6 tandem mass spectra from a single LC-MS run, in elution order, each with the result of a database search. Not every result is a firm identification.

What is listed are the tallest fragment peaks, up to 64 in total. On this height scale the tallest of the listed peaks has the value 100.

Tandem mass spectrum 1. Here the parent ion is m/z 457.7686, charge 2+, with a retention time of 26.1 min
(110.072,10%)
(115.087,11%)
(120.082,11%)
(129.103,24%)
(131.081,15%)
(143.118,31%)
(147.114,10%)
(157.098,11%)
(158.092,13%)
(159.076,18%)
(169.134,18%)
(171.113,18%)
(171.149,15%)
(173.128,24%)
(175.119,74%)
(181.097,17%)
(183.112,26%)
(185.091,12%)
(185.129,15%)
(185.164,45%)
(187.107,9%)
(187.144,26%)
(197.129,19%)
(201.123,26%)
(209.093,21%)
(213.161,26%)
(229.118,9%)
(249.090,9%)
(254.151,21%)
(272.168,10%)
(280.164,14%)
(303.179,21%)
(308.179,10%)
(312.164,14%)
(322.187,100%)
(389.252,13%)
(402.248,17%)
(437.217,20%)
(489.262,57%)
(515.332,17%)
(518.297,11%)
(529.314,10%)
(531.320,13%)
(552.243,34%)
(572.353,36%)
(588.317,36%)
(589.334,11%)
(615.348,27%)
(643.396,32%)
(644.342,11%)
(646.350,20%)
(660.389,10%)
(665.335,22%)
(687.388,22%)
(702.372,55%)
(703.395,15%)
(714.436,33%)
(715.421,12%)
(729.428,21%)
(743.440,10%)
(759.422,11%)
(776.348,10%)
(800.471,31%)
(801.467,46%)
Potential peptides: {"VLSPETLR": "near certain, 99%"}
Calculated monoisotopic mass: 913.5233 Da
Precursor error: -0.7 ppm
Cleavages seen: 5 of 7
Neutral mass: 913.523 Da
Fragment matches: 175.119 -> y1; 389.252 -> y3; 518.297 -> y4; 615.348 -> y5; 308.179 -> y5^2; 702.372 -> y6; 213.161 -> b2; 158.092 -> y1-NH3; 185.164 -> a2

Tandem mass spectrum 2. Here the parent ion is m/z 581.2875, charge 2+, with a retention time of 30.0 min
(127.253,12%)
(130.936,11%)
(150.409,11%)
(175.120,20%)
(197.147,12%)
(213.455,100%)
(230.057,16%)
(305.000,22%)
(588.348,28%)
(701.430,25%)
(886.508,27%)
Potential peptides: {"C[Carbamidomethyl]DGGALSAAALR": "very likely, 90%"}
Calculated monoisotopic mass: 1160.5608 Da
Precursor error: -0.3 ppm
Cleavages seen: 4 of 11
Neutral mass: 1160.560 Da
Fragment matches: 175.120 -> y1; 588.348 -> y6; 701.430 -> y7; 886.508 -> y10

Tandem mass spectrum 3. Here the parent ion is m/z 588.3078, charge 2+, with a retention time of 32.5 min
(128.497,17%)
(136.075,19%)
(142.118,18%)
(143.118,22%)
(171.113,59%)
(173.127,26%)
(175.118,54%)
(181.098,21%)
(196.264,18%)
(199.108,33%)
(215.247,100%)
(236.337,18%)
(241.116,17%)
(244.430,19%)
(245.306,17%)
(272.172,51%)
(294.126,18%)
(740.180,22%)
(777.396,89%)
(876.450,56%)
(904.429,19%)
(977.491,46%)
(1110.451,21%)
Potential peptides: {"TPTVTEQMLR": "very likely, 90%"}
Calculated monoisotopic mass: 1174.6016 Da
Precursor error: -0.5 ppm
Cleavages seen: 4 of 9
Neutral mass: 1174.601 Da
Fragment matches: 175.118 -> y1; 777.396 -> y6; 876.450 -> y7; 977.491 -> y8; 199.108 -> b2; 181.098 -> b2-H2O; 171.113 -> a2

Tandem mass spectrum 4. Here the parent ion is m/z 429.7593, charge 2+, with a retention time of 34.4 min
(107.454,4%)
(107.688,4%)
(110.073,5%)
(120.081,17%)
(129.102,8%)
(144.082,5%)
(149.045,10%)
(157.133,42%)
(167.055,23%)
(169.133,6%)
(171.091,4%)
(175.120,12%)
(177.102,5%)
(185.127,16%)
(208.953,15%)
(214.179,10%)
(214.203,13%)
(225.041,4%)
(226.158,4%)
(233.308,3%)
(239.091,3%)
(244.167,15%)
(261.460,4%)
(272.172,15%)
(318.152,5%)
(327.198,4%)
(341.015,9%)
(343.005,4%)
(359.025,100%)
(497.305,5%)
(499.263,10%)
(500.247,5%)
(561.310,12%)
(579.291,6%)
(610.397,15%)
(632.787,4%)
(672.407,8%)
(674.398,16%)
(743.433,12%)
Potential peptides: {"AILGM[Oxidation]LPK": "very likely, 90%"}
Calculated monoisotopic mass: 857.5045 Da
Precursor error: -0.5 ppm
Cleavages seen: 3 of 7
Neutral mass: 857.504 Da
Fragment matches: 244.167 -> y2; 561.310 -> y5; 674.398 -> y6; 185.127 -> b2; 129.102 -> y1-H2O; 497.305 -> y5-CH4SO; 157.133 -> a2

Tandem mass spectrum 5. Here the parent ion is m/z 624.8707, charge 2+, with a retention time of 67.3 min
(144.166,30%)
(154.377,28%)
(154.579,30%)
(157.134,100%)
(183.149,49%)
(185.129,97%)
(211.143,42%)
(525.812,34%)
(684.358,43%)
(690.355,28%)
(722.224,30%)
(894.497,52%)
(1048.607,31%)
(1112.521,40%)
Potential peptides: {"AIVAPIVGAFYK": "toss-up, 60%"}
Neutral mass: 1247.727 Da
Fragment matches: 894.497 -> y8; 185.129 -> b2; 157.134 -> a2

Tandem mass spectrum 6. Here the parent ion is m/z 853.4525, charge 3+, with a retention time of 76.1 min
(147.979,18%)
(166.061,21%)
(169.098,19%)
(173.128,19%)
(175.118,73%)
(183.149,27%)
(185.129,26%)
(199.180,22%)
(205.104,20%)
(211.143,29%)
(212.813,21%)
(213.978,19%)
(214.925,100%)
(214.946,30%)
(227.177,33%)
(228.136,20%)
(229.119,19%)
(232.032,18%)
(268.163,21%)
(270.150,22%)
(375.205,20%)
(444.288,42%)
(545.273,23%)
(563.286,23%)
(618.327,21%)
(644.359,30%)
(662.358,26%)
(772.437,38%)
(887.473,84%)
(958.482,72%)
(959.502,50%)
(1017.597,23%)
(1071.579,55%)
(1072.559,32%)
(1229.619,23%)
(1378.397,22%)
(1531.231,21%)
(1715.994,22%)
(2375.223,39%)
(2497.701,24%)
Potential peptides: {"TSVQFVGPLSVVDSALADQAEAVVR": "very likely, 90%"}
Calculated monoisotopic mass: 2557.3388 Da
Precursor error: -1.2 ppm
Cleavages seen: 8 of 24
Neutral mass: 2557.336 Da
Fragment matches: 175.118 -> y1; 444.288 -> y4; 772.437 -> y7; 887.473 -> y8; 958.482 -> y9; 1071.579 -> y10; 563.286 -> b5; 662.358 -> b6; 270.150 -> b3-H2O; 545.273 -> b5-H2O; 375.205 -> int(VQF)

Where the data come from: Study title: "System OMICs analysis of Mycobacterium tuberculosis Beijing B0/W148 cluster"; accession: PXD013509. Sample origin: Mycobacterium tuberculosis. Cells grown statically in Middlebrook 7H9 with OADC, bead-beating lysis, SDS/DTT, 1D SDS-PAGE, in-gel trypsin digestion (fractionated or total load), C18 cleanup; nano-LC C18 with Q Exactive HF, data-dependent top-25 HCD. The sample: material: cells; medium: Middlebrook 7H9 with OADC; extract: whole-cell lysate, in-gel trypsin digest. Enzyme: trypsin.